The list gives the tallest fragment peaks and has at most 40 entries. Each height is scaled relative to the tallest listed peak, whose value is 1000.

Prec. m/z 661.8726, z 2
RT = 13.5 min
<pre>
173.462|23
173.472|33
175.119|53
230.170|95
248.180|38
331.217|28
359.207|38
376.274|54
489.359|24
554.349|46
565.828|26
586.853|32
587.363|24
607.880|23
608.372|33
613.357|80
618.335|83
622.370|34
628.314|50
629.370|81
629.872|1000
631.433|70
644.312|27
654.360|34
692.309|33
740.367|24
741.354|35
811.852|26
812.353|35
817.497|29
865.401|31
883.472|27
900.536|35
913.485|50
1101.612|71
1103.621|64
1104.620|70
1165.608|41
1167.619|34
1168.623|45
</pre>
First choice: [TMT6plex]-EM[Oxidation]ADAALK[TMT6plex]
Conf.: 0.90
Modifications: a TMT 6/10/11-plex tag on the N-terminus, oxidation on M2 and a TMT 6/10/11-plex tag on K8
Calculated monoisotopic mass: 1321.7317 Da
Precursor error: -0.8 ppm
Bond coverage: 4 of 7
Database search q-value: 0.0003
Source protein: Valine--tRNA ligase, mitochondrial (CTHT_0011860, G0S102)
Observed mass: 1321.731 Da
Assigned peaks:
<pre>
173.462|23 (?)
173.472|33 (?)
175.119|53 (?)
230.170|95 (tag ion)
248.180|38 (?)
331.217|28 (a1)
359.207|38 (?)
376.274|54 (y1)
489.359|24 (y2)
554.349|46 (?)
565.828|26 (?)
586.853|32 (?)
587.363|24 (?)
607.880|23 (?)
608.372|33 (?)
613.357|80 (?)
618.335|83 (?)
622.370|34 (?)
628.314|50 (b4-CH4SO)
629.370|81 (?)
629.872|1000 (precursor-CH4SO(2+))
631.433|70 (y4)
644.312|27 (?)
654.360|34 (?)
692.309|33 (b4)
740.367|24 (?)
741.354|35 (?)
811.852|26 (?)
812.353|35 (?)
817.497|29 (y6)
865.401|31 (?)
883.472|27 (b7-CH4SO)
900.536|35 (y7-CH4SO)
913.485|50 (?)
1101.612|71 (?)
1103.621|64 (?)
1104.620|70 (?)
1165.608|41 (?)
1167.619|34 (?)
1168.623|45 (?)
</pre>

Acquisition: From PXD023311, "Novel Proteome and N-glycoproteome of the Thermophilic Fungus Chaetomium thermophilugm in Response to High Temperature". Species sampled: Thermochaetoides thermophila. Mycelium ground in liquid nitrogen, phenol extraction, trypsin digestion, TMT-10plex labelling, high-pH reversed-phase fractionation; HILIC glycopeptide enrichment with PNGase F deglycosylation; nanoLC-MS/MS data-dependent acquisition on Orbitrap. Conditions of this sample: strain: CGMCC 3.17990; material: mycelium; medium: CCM medium; time: 3 days growth; temperature: 30, 50 and 55 °C mixed in one TMT set; fraction: 7. Proteins were cut into peptides with trypsin. The peptide ions were fragmented by HCD; the mass spectrometer was Q Exactive Plus.